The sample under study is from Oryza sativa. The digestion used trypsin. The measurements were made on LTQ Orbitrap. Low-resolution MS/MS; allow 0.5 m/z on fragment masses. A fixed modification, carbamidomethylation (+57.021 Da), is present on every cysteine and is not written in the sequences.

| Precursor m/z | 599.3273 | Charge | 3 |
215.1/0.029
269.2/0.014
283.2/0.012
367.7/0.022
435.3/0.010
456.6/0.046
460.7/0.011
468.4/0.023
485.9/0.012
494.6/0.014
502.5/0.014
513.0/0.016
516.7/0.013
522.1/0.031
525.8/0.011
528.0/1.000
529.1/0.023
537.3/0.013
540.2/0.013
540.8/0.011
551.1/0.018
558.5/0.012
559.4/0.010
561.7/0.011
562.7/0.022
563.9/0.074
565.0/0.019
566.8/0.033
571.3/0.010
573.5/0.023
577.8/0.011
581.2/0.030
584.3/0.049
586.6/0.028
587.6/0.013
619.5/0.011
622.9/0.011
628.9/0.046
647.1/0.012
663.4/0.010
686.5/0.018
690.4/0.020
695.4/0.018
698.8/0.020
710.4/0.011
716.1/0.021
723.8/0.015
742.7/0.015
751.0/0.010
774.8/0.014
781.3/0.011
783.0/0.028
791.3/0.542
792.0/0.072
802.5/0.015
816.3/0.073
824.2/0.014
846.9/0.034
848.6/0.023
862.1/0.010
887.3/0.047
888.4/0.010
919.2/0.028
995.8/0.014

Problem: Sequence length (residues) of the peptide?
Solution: 16 residues.

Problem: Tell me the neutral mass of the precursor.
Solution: That works out to 1794.960 Da: (m/z − 1.00728) × 3.

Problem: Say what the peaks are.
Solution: 528.0 y14^3+, 791.3 y6, 628.9 y11^2+, 215.1 b2, 919.2 y8

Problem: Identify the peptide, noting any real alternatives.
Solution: LTPLDSHLAGQNNIFR - 99%

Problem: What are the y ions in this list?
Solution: y6, y8, y11 and y14.

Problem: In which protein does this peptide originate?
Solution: Dem protein (Os02g0178500, A3A3R8), residues 535 to 550.

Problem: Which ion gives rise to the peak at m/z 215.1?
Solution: The peak at m/z 215.1 is b2: the first 2 residues (LT), charge 1+.